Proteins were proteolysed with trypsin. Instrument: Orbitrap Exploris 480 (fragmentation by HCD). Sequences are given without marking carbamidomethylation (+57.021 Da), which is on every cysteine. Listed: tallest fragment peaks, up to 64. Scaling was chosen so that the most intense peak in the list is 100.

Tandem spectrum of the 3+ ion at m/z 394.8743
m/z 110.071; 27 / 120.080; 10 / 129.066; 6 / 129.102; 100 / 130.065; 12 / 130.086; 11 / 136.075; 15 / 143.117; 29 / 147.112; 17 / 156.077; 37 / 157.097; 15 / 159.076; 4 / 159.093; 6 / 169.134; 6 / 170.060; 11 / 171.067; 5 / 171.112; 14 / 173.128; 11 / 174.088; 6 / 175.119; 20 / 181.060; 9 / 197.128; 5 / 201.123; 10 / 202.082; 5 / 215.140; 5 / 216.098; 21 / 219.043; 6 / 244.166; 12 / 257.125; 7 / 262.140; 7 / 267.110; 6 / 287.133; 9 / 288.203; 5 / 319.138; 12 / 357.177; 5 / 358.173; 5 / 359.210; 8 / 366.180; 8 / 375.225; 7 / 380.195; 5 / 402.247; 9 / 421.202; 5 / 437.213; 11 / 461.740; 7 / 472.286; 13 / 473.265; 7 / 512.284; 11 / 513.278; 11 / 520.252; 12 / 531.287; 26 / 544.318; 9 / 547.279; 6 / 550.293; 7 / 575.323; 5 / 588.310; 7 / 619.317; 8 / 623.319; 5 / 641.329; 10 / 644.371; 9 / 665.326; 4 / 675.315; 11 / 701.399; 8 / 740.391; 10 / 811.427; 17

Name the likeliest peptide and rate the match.
GVSQAVEHIN(deam)K
Est. probability: 0.99

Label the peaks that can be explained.
ion	m/z
a2	129.10
immonium H	110.07
y1	147.11
y7	811.43
b2	157.10
y4	512.28
int. AVEH	437.21
y1-NH3	130.09
y5	641.33
y6	740.39
int. VEH	366.18
y8-NH3^2	461.74
y3	375.23
y2	262.14
int. EHI	380.20
y5-H2O	623.32

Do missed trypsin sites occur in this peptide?
None.

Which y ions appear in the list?
y1, y2, y3, y4, y5, y6 and y7.

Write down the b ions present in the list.
b2.

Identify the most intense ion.
m/z: 129.102 | Ion: a2 | Description: the first 2 residues (GV), charge 1+, minus CO